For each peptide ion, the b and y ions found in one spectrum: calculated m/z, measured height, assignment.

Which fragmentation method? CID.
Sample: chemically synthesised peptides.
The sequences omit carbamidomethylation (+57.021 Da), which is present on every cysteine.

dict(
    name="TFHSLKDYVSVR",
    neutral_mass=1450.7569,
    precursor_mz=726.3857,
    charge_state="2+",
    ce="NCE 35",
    mass=np.array([361.219,369.693,386.182,460.288,473.214,533.798,586.298,589.796,602.328,623.351,639.330,675.862,714.393,738.378,829.420,866.473,979.557,992.484,1066.589,1091.552,1178.584,1203.648,1277.652]),
    int=np.array([7,1,17,5,7,3,11,1,100,48,1,12,5,33,15,43,26,4,54,7,2,6,4]),
    label=["y3","y6(2+)","b3","y4","b4","y9(2+)","b5","b10(2+)","y10(2+)","y5","b11(2+)","y11(2+)","b6","y6","b7","y7","y8","b8","y9","b9","b10","y10","b11"]
)

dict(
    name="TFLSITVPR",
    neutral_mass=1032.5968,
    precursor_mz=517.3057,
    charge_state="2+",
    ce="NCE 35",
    mass=np.array([175.119,249.123,272.172,362.207,371.240,393.248,449.239,466.782,472.288,562.324,585.372,663.371,672.404,762.440,785.488]),
    int=np.array([2,50,39,29,35,11,14,2,83,21,25,16,67,10,100]),
    label=["y1","b2","y2","b3","y3","y7(2+)","b4","y8(2+)","y4","b5","y5","b6","y6","b7","y7"]
)

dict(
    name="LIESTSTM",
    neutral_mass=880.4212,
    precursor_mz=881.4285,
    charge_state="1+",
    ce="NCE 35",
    mass=np.array([251.106,338.138,356.218,439.186,443.250,526.218,544.298,631.330,655.260,732.377,768.344]),
    int=np.array([1,4,12,8,21,100,45,36,37,47,8]),
    label=["y2","y3","b3","y4","b4","y5","b5","b6","y6","b7","y7"]
)

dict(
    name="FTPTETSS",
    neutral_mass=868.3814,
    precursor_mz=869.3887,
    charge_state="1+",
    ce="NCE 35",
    mass=np.array([447.224,576.266,621.273,677.314,722.320,764.346]),
    int=np.array([2,9,100,16,2,15]),
    label=["b4","b5","y6","b6","y7","b7"]
)

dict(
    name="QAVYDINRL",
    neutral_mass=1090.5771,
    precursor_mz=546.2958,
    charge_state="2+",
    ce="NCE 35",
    mass=np.array([200.103,288.203,299.171,397.214,402.246,446.748,462.235,480.749,482.267,515.330,577.262,630.357,690.346,793.420,804.389,892.489,963.526]),
    int=np.array([11,16,29,43,85,25,7,43,2,74,5,100,3,100,1,33,3]),
    label=["b2","y2","b3","y6(2+)","y3","y7(2+)","b4","b8(2+)","y8(2+)","y4","b5","y5","b6","y6","b7","y7","y8"]
)

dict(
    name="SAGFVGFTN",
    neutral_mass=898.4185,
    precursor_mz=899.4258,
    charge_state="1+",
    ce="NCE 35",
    mass=np.array([363.166,381.177,438.198,462.235,519.256,537.267,666.325,684.335,741.357,767.372,812.394]),
    int=np.array([9,3,12,18,20,34,76,11,36,100,2]),
    label=["b4","y3","y4","b5","b6","y5","b7","y6","y7","b8","y8"]
)

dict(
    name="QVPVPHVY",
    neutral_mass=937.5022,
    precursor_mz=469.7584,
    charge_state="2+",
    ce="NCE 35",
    mass=np.array([182.081,228.134,281.150,329.687,356.195,379.221,405.729,418.208,424.255,515.261,614.330,658.367,711.382,757.436]),
    int=np.array([19,33,2,1,81,19,3,1,2,55,4,1,100,18]),
    label=["y1","b2","y2","b6(2+)","y6(2+)","b7(2+)","y7(2+)","y3","b4","y4","y5","b6","y6","b7"]
)

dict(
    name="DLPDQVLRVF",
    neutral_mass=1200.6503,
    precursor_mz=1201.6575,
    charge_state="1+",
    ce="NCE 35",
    mass=np.array([761.467,876.494,937.510,973.547,1036.579,1086.631]),
    int=np.array([36,4,9,5,7,100]),
    label=["y6","y7","b8","y8","b9","y9"]
)

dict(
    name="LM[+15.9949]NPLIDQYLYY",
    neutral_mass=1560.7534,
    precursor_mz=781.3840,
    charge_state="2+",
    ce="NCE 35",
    mass=np.array([345.145,375.170,458.229,585.307,621.292,698.391,749.350,813.417,864.377,941.476,977.461,1090.546,1104.539,1187.598,1217.623,1380.687]),
    int=np.array([19,7,3,16,11,100,18,6,82,11,8,6,16,7,43,4]),
    label=["y2","b3","y3","b5","y4","b6","y5","b7","y6","b8","y7","y8","b9","y9","b10","b11"]
)

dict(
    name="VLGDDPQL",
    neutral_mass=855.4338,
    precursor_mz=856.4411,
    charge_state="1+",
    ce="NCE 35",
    mass=np.array([260.160,357.213,385.208,472.240,500.235,587.267,597.288,644.289,725.346,757.373]),
    int=np.array([1,100,2,16,13,1,4,23,51,7]),
    label=["y2","y3","b4","y4","b5","y5","b6","y6","b7","y7"]
)

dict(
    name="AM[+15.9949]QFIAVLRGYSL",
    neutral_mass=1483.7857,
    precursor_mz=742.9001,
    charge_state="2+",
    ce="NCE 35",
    mass=np.array([219.080,347.138,382.197,439.219,439.758,494.207,496.300,523.794,552.305,569.835,595.320,607.291,633.864,677.353,678.328,707.382,708.404,777.396,807.472,878.509,890.480,991.594,1046.582,1103.603,1138.662,1266.666]),
    int=np.array([6,4,4,15,6,15,100,8,25,8,50,35,77,96,38,40,60,29,31,62,27,25,46,8,12,46]),
    label=["b2","b3","y3","y4","y8(2+)","b4","y9(2+)","b9(2+)","b10(2+)","y10(2+)","y5","b5","y11(2+)","b12(2+)","b6","y12(2+)","y6","b7","y7","y8","b8","y9","b9","b10","y10","b11"]
)

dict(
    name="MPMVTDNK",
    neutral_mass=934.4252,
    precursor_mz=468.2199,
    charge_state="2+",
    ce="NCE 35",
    mass=np.array([147.113,229.101,239.119,261.156,354.173,360.141,376.183,402.700,459.209,477.230,560.257,576.299,675.284,707.339,789.327,804.392]),
    int=np.array([2,9,3,61,12,14,7,100,97,23,3,21,63,37,2,56]),
    label=["y1","b2","y4(2+)","y2","y6(2+)","b3","y3","y7(2+)","b4","y4","b5","y5","b6","y6","b7","y7"]
)

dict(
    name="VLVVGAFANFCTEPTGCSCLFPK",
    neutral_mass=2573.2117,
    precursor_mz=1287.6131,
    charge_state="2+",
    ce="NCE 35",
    mass=np.array([391.234,648.292,664.349,686.424,751.381,757.461,778.831,852.365,871.504,911.411,968.433,1018.572,1053.958,1069.480,1082.469,1132.003,1166.533,1178.603,1181.537,1238.079,1295.576,1396.624,1408.693,1556.654,1606.793,1663.815,1703.723,1817.766,1823.845,1888.803]),
    int=np.array([4,1,3,3,5,3,2,2,5,5,10,14,4,7,6,14,100,6,6,1,3,19,29,28,4,2,15,18,3,11]),
    label=["y3","y11(2+)","y5","b7","y6","b8","y13(2+)","y14(2+)","b9","y7","y8","b10","y18(2+)","y9","y19(2+)","y20(2+)","y10","b11","y21(2+)","y22(2+)","y11","y12","b13","y13","b15","b16","y14","y15","b17","y16"]
)

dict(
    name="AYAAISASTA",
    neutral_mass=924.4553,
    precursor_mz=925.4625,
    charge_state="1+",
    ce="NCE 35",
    mass=np.array([349.172,377.182,436.204,490.266,549.288,577.298,620.325,648.335,691.362,735.367,836.415,854.425]),
    int=np.array([4,11,13,24,22,24,17,100,4,78,96,9]),
    label=["y4","b4","y5","b5","y6","b6","y7","b7","y8","b8","b9","y9"]
)